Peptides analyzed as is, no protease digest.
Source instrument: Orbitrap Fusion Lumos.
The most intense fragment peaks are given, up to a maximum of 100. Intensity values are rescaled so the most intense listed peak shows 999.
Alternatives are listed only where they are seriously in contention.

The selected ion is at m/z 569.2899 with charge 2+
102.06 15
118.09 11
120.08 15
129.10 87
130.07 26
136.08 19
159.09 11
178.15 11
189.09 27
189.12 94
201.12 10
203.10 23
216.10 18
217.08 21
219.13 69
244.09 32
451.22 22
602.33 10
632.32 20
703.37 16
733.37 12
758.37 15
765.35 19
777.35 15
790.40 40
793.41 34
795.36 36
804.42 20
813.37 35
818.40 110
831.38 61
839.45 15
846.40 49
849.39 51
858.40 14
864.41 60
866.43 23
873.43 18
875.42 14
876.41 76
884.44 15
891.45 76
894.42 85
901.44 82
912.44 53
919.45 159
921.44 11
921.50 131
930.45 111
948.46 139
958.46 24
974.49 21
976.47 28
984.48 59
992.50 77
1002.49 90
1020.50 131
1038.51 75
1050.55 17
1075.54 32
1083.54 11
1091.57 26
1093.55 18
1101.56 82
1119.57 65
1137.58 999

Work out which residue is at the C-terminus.
V (valine).

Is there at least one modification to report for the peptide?
None.

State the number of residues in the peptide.
Length: 9 residues.

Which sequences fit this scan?
SEKRMWTTV (confidence 99%)

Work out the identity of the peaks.
1137.58 p, 919.45 b7, 921.50 y7, 1020.50 b8, 818.40 b6, 1002.49 b8-H2O, 901.44 b7-H2O, 992.50 a8, 891.45 a7, 219.13 y2, 790.40 a6, 793.41 y6, 189.09 a2, 451.22 b7-H2O++, 217.08 b2, 632.32 b5, 1050.55 y8, 102.06 imm E, 159.09 imm W, 118.09 y1, 201.12 y2-H2O, 602.33 internal KRMW